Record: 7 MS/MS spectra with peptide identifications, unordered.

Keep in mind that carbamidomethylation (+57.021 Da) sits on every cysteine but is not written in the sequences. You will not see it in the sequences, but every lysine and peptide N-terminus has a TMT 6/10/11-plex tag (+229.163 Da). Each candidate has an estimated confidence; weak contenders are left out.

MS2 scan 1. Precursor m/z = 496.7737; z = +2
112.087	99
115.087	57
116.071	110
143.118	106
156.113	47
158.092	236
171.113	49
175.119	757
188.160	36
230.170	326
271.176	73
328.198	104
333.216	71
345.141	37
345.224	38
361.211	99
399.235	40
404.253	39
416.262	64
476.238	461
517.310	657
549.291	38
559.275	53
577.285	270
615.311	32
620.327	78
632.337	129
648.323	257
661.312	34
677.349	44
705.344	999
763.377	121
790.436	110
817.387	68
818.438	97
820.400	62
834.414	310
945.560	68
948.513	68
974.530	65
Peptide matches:
- MDTAGIR (0.99)
Bonds covered: 6 of 6 | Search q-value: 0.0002
Assignments: 112.09 (Imm-R-NH3), 143.12 (int GI-CO), 158.09 (y1-NH3), 171.11 (int GI), 175.12 (y1), 230.17 (cleaved tag), 271.18 (y2-NH3), 328.20 (y3-NH3), 333.22 (a1), 345.14 (int DTAG), 345.22 (y3), 361.21 (b1), 399.24 (y4-NH3), 416.26 (y4), 476.24 (b2), 517.31 (y5), 549.29 (a3), 559.28 (b3-H2O), 577.29 (b3), 615.31 (y6-NH3), 620.33 (a4), 632.34 (y6), 648.32 (b4), 677.35 (a5), 705.34 (b5)

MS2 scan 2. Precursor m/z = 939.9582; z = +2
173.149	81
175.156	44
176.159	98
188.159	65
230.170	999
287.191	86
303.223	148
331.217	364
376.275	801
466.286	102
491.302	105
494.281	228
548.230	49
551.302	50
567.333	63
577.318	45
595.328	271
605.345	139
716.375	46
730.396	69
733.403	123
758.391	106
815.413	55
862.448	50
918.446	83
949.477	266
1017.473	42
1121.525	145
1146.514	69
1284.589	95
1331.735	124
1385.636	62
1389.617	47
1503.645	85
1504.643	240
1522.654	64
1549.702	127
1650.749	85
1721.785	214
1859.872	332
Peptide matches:
- TYTYGDSEQNDK (0.99)
Bonds covered: 11 of 11 | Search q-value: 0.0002
Assignments: 230.17 (cleaved tag), 303.22 (a1), 331.22 (b1), 376.28 (y1), 466.29 (a2), 491.30 (y2), 494.28 (b2), 567.33 (a3), 577.32 (b3-H2O), 595.33 (b3), 605.35 (y3), 716.38 (y4-NH3), 730.40 (a4), 733.40 (y4), 758.39 (b4), 815.41 (b5), 862.45 (y5), 949.48 (y6), 1017.47 (b7), 1121.53 (y8), 1146.51 (b8), 1284.59 (y9), 1385.64 (y10), 1503.65 (b11)

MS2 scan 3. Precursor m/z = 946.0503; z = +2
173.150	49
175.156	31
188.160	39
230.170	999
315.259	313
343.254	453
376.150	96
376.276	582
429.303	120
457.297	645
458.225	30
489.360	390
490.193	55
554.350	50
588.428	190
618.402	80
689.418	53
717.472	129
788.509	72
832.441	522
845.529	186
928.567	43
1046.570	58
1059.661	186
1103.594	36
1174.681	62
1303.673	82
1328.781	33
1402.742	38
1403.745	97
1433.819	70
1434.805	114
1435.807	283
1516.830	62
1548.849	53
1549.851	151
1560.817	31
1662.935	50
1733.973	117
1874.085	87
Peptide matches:
- INPYDITGAEVLK (0.99)
Bonds covered: 11 of 12 | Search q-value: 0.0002
Assignments: 230.17 (cleaved tag), 315.26 (a1), 343.25 (b1), 376.15 (int PYD), 376.28 (y1), 429.30 (a2), 457.30 (b2), 489.36 (y2), 490.19 (int NPYD), 554.35 (b3), 588.43 (y3), 717.47 (y4), 788.51 (y5), 832.44 (b5), 845.53 (y6), 928.57 (y7-H2O), 1046.57 (b7), 1059.66 (y8), 1103.59 (b8), 1174.68 (y9), 1303.67 (b10), 1402.74 (b11), 1434.81 (y11), 1548.85 (y12)

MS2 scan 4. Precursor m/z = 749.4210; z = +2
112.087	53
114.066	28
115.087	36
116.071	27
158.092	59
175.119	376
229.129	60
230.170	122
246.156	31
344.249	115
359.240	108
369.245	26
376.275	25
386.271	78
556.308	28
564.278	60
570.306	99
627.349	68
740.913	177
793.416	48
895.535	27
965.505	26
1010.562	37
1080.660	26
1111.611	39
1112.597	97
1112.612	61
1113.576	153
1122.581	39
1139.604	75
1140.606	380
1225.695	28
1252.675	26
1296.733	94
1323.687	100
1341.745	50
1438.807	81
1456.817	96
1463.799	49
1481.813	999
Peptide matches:
- RFYNLSEIAR (0.99)
Bonds covered: 6 of 9 | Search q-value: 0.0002
Assignments: 112.09 (Imm-R-NH3), 158.09 (y1-NH3), 175.12 (y1), 229.13 (y2-NH3), 230.17 (cleaved tag), 246.16 (y2), 359.24 (y3), 386.27 (b1), 570.31 (b7^2), 740.91 (p-NH3^2), 793.42 (b4-NH3), 965.51 (y8), 1010.56 (b6), 1111.61 (a7), 1122.58 (b7-NH3), 1139.60 (b7)

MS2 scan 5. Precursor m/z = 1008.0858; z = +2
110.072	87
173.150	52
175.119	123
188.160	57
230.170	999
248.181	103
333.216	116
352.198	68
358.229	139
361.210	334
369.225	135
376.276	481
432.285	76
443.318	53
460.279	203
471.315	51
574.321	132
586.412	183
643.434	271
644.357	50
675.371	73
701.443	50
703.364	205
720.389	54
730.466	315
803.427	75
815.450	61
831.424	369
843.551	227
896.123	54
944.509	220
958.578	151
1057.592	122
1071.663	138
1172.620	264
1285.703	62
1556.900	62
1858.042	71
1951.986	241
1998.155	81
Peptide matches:
- MVNEQIIDISGPLK (0.99)
Bonds covered: 12 of 13 | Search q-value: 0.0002
Assignments: 230.17 (cleaved tag), 333.22 (a1), 361.21 (b1), 376.28 (y1), 432.29 (a2), 460.28 (b2), 574.32 (b3), 586.41 (y3), 643.43 (y4), 675.37 (a4), 703.36 (b4), 730.47 (y5), 803.43 (a5), 831.42 (b5), 843.55 (y6), 944.51 (b6), 958.58 (y7), 1057.59 (b7), 1071.66 (y8), 1172.62 (b8), 1285.70 (b9)

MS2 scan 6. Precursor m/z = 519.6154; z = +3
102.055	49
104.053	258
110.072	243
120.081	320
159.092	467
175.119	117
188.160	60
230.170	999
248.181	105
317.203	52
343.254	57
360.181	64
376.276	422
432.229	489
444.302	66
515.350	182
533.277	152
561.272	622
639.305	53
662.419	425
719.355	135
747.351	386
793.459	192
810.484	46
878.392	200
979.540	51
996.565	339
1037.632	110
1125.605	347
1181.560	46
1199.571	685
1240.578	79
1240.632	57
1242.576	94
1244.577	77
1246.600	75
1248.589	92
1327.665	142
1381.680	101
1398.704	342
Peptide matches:
- SDEWMFRK (0.99)
Bonds covered: 6 of 7 | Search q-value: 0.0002
Assignments: 102.06 (Imm-E), 104.05 (Imm-M), 120.08 (Imm-F), 159.09 (Imm-W), 230.17 (cleaved tag), 317.20 (b1), 376.28 (y1), 432.23 (b2), 515.35 (y2-NH3), 533.28 (a3), 561.27 (b3), 662.42 (y3-NH3), 719.36 (a4), 747.35 (b4), 793.46 (y4-NH3), 810.48 (y4), 878.39 (b5), 979.54 (y5-NH3), 996.57 (y5), 1125.61 (y6), 1181.56 (b7), 1240.63 (y7)

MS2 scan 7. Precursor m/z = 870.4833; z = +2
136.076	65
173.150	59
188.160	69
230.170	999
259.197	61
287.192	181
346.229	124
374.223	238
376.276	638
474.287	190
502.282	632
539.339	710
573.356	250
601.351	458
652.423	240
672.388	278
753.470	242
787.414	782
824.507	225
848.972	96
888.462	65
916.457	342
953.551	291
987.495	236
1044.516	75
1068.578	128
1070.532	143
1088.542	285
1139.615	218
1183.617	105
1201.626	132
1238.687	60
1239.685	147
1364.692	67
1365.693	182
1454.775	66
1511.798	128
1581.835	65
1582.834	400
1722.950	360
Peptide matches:
- GSQVADEATIYK (0.99)
Bonds covered: 11 of 11 | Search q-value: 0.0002
Assignments: 136.08 (Imm-Y), 230.17 (cleaved tag), 259.20 (a1), 287.19 (b1), 346.23 (a2), 374.22 (b2), 376.28 (y1), 474.29 (a3), 502.28 (b3), 539.34 (y2), 573.36 (a4), 601.35 (b4), 652.42 (y3), 672.39 (b5), 753.47 (y4), 787.41 (b6), 824.51 (y5), 888.46 (a7), 916.46 (b7), 953.55 (y6), 987.50 (b8), 1068.58 (y7), 1070.53 (b9-H2O), 1088.54 (b9), 1139.62 (y8), 1183.62 (b10-H2O), 1201.63 (b10), 1238.69 (y9), 1364.69 (b11)

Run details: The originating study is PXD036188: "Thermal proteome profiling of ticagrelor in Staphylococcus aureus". Species sampled: Staphylococcus aureus. Two-dimensional thermal proteome profiling (temperature and ticagrelor concentration) was used to find proteins whose stability or abundance changes when Staphylococcus aureus lysate or live cells are exposed to the antiplatelet drug ticagrelor. This was part of a study of drug combinations in Gram-positive bacteria, where ticagrelor synergised with cationic antibiotics. Digest: trypsin. MS instrument: Q Exactive.